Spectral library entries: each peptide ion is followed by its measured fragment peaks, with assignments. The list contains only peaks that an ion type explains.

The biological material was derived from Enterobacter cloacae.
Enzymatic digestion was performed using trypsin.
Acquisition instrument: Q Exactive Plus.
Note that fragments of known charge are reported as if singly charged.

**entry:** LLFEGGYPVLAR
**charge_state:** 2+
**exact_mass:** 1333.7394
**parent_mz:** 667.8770
m/z,int,label
102.056,85,imm. E
120.081,999,imm. F
136.076,183,imm. Y
175.120,186,y1
199.181,466,a2
227.176,379,b2
233.165,79,int(LF-CO)
246.157,41,y2
249.124,191,int(FE-CO)
261.160,59,int(LF)
277.119,237,int(FE)
334.141,39,int(FEG)
374.245,61,b3
555.363,457,y5
718.426,90,y6
775.450,167,y7
832.469,967,y8
943.503,76,y9-H2O
961.513,561,y9
1108.582,668,y10
ID confidence: near certain, 99%

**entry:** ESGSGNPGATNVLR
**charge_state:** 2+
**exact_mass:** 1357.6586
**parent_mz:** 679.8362
m/z,int,label
117.067,32,int(SG-CO)
145.061,44,int(SG)
175.120,124,y1
199.071,31,b2-H2O
288.203,84,y2
343.127,29,b4-H2O
501.314,28,y4
532.199,18,b6
602.366,62,y5
673.400,26,y6
730.426,88,y7
827.475,999,y8
941.515,40,y9
998.530,68,y10
1054.450,17,b12-NH3
ID confidence: near certain, 99%

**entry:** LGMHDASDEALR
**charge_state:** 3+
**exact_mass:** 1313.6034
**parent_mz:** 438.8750
m/z,int,label
102.056,324,imm. E
104.054,109,imm. M
110.072,711,imm. H
143.118,133,a2
158.093,101,y1-NH3
175.119,999,y1
271.177,90,y2-NH3
288.204,332,y2
326.128,194,int(GMH)
359.241,640,y3
441.156,126,int(GMHD)
470.271,149,y4-H2O
488.283,574,y4
592.263,134,y11-H2O^2
597.283,213,a6
603.311,294,y5
625.276,147,b6
690.334,162,y6
761.378,309,y7
827.331,112,b8
876.404,530,y8
1013.469,681,y9
1201.530,305,y11
ID confidence: near certain, 99%

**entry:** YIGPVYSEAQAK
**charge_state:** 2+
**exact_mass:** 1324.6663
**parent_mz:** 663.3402
m/z,int,label
127.087,116,int(GP-CO)
129.103,33,y1-H2O
130.087,12,y1-NH3
136.076,580,imm. Y
147.113,34,y1
155.082,271,int(GP)
169.134,94,int(PV-CO)
197.129,70,int(PV)
200.103,15,int(AQ)
200.140,10,y2-H2O
218.150,53,y2
249.160,841,a2
254.151,159,int(GPV)
277.155,163,b2
328.198,17,y3-H2O
329.179,19,y3-NH3
334.177,56,b3
346.208,52,y3
360.193,23,int(PVY)
416.180,13,int(SEAQ)
451.184,15,int(YSEA)
546.290,83,y5
633.322,396,y6
647.304,12,int(PVYSEA)
778.375,20,y7-H2O
796.385,718,y7
895.453,194,y8
992.507,360,y9
1031.516,18,y10-H2O
1049.528,999,y10
1162.609,25,y11
ID confidence: near certain, 99%